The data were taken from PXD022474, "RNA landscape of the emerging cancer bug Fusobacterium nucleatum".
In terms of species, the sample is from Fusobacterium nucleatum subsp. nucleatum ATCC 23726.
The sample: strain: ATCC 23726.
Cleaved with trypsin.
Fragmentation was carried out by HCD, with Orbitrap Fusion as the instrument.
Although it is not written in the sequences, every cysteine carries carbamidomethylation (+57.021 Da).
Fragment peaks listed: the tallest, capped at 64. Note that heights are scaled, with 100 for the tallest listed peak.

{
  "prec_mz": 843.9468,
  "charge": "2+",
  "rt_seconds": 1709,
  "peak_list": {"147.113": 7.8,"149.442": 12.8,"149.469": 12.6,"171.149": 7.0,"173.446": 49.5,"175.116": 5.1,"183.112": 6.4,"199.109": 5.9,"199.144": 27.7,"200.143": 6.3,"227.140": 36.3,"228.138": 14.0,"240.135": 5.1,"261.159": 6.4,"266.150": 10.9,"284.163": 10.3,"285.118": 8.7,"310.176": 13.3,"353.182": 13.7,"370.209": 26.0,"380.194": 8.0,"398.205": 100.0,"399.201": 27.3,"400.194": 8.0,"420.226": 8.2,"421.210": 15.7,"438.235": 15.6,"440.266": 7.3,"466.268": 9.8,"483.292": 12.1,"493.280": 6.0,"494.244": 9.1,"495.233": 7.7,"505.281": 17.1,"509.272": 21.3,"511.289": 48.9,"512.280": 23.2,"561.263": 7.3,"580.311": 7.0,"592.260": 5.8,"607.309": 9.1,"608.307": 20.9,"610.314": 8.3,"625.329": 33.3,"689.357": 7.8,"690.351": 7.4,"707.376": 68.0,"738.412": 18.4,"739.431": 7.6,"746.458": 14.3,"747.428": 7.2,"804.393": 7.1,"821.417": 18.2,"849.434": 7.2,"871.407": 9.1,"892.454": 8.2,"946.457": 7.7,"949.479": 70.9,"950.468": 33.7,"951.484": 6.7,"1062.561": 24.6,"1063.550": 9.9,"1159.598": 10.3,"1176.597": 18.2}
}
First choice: (+26.02)-LSGNLNIGANPTAQYK, probability 0.85
Modified residues: an acetaldehyde adduct on the N-terminus | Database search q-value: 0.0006 | Protein: Outer membrane protein transport protein, Ompp1/FadL/TodX family (HMPREF0397_0080, D5RA45) | Measured neutral mass: 1685.879 Da | Order not shown by the fragments: L1-S2
Ion assignments:
147.113,y1
199.109,internal-PT
199.144,a2
227.140,b2
266.150,b3-H2O
284.163,b3
310.176,y2
370.209,a4
380.194,b4-H2O
398.205,b4
399.201,internal-GNLN
420.226,y3-H2O
421.210,y3-NH3
438.235,y3
483.292,a5
493.280,b5-H2O
509.272,y4
511.289,b5
608.307,b6-NH3
610.314,y5
625.329,b6
689.357,y6-H2O
690.351,y6-NH3
707.376,y6
738.412,b7
804.393,y7-NH3
821.417,y7
849.434,b9-NH3
892.454,y8
949.479,y9
1062.561,y10
1176.597,y11